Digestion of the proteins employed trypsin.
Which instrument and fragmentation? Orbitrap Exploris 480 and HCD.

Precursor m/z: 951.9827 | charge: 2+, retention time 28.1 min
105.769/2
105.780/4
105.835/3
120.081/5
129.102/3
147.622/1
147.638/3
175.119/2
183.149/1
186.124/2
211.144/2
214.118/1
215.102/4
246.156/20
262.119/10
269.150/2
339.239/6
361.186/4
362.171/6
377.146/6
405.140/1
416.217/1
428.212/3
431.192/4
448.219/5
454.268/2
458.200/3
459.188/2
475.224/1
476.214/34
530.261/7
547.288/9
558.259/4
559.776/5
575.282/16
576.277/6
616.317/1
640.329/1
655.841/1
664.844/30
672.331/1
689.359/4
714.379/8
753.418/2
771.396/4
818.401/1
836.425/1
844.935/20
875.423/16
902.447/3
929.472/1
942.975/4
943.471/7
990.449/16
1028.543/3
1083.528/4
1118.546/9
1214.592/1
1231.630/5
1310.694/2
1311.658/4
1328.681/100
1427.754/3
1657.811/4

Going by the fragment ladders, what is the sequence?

Precursor: m/z 951.9827; charge: 2+; neutral mass: 1901.951 Da.

For the y series, read from the C-terminus and start from water plus a proton (19.018):
y1 175.119: +156.101 = R
y2 246.156: +71.037 = A
y3 361.186: +115.030 = D
y4 475.224: +114.038 = N
y5 576.277: +101.053 = T
y6 689.359: +113.082 = L/I
y7 818.401: +129.042 = E
y8 875.423: +57.022 = G
y9 990.449: +115.026 = D
y10 1118.546: +128.097 = K
y11 1231.630: +113.084 = L/I
y12 1328.681: +97.051 = P
y13 1427.754: +99.073 = V
How far from the last y ion to MH+? 475.20 = an open gap

b fragments, read from the N-terminus, starting with one proton (1.007):
b2 215.102: +214.095 = a gap consistent with D + V
b3 362.171: +147.069 = F
b4 476.214: +114.043 = N
b5 575.282: +99.068 = V
b6 672.331: +97.049 = P
b ion 1028.543: +356.212 = an open gap
b ion 1657.811: +629.268 = an open gap
Remainder from the last b ion to MH+ minus water: 227.14 = a gap consistent with A + R, or L/I + N, or Q + V

These steps get as far as [214.095 Da]FNVPLKDGELTNDAR, leaving the gaps open. L stands for leucine or isoleucine, which have the same mass.

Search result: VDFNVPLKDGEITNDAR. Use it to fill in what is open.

214.095 Da is VD, whose residues add up to 214.095.
Peptide mass: 1901.948 Da (calculated).

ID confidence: 99%
Fragment matches:
- y12, 1328.681
- b4, 476.214
- y12^2+, 664.844
- y15^2+, 844.935
- y2, 246.156
- y8, 875.423
- y9, 990.449
- b5, 575.282
- int(FN), 262.119
- y10, 1118.546
- a5, 547.288
- y13^2+, 714.379
- parent-NH3^2+, 943.471
- int(DFN), 377.146
- y5, 576.277
- b3, 362.171
- int(PLK), 339.239
- imm. F, 120.081
- a4, 448.219
- y10^2+, 559.776
- y11, 1231.630
- y6, 689.359
- y12-NH3, 1311.658
- b15, 1657.811
- y3, 361.186
- b5-NH3, 558.259
- y14^2+, 771.396
- b2, 215.102
- parent-H2O^2+, 942.975
- y13, 1427.754
- y16^2+, 902.447
- b9, 1028.543
- b4-H2O, 458.200
- y1, 175.119
- int(PL), 211.144
- int(NV-CO), 186.124
- b4-NH3, 459.188
- int(PLKD), 454.268
- int(NV), 214.118
- b12-NH3^2+, 655.841
- y4, 475.224
- y7, 818.401
- y15-NH3^2+, 836.425
- int(PLKDGE), 640.329
- int(PL-CO), 183.149
- y11^2+, 616.317
- b6, 672.331